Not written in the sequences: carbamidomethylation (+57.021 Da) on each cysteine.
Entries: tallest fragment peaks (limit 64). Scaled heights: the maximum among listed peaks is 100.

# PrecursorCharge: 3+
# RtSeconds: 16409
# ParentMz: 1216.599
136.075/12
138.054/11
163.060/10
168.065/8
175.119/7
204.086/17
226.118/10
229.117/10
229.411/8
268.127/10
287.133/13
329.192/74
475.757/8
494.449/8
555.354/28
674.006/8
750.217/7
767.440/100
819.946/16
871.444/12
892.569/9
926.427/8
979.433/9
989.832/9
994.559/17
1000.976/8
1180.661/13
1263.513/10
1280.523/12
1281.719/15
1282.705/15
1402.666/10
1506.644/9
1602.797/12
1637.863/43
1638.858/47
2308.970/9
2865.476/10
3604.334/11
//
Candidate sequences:
* VEYELSEEGDEPQYLDLPSTATSVNIPDLLPGR with an M+1 precursor, 90%
Modified residues: none
Chemical formula: C160H248N38O59
Monoisotopic mass: 3645.7574 Da
Bond coverage: 11 of 32
Interpreted peaks: {"136.075": "imm Y", "175.119": "y1", "226.118": "int(PQ)", "229.117": "b2", "329.192": "y3", "555.354": "y5", "767.440": "y7", "979.433": "b8", "994.559": "y9", "1180.661": "y11", "1280.523": "b11", "1281.719": "y12", "1637.863": "y16", "1638.858": "y16+i"}

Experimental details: Taxon: Homo sapiens. Sample details: fraction: 09. Protease used: trypsin. Fragmentation: HCD.